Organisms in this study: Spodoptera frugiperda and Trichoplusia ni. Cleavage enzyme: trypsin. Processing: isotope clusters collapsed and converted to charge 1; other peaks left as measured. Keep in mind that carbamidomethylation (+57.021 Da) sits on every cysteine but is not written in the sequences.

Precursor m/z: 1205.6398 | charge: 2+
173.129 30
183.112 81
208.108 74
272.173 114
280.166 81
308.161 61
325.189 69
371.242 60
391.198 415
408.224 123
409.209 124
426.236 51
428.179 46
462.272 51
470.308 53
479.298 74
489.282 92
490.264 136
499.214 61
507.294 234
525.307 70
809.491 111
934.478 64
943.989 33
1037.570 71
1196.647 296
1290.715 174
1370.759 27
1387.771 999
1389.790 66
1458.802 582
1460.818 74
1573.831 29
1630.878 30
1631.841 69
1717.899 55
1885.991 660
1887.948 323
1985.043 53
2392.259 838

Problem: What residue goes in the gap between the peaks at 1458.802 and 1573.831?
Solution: Taking the difference yields 115.029, in agreement with aspartate (D), residue mass 115.027.

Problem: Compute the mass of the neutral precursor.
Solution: The neutral mass is 2409.265 Da, from (m/z − 1.00728) × 2.

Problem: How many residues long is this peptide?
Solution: 24 residues in total.

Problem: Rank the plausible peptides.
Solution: QPVTVPASGDAPPGVNNPLEVVPR
Chance of being right: 99%

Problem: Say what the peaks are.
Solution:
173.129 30 ?
183.112 81 ?
208.108 74 b2-H2O
272.173 114 y2
280.166 81 ?
308.161 61 b3-NH3
325.189 69 b3
371.242 60 y3
391.198 415 ?
408.224 123 b4-H2O
409.209 124 b4-NH3
426.236 51 b4
428.179 46 int. PASGD
462.272 51 ?
470.308 53 y4
479.298 74 ?
489.282 92 ?
490.264 136 ?
499.214 61 int. PASGDA
507.294 234 b5-H2O
525.307 70 b5
809.491 111 y7
934.478 64 b10-H2O
943.989 33 ?
1037.570 71 y9
1196.647 296 precursor-H2O^2
1290.715 174 y12
1370.759 27 y13-NH3
1387.771 999 y13
1389.790 66 ?
1458.802 582 y14
1460.818 74 ?
1573.831 29 y15
1630.878 30 y16
1631.841 69 ?
1717.899 55 y17
1885.991 660 y19
1887.948 323 ?
1985.043 53 y20
2392.259 838 ?

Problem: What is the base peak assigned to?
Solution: Peak m/z 1387.771 -> y13: the last 13 residues (PPGVNNPLEVVPR), charge 1+.

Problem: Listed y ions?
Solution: y2, y3, y4, y7, y9, y12, y13, y14, y15, y16, y17, y19 and y20.

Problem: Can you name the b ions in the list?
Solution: b3, b4 and b5.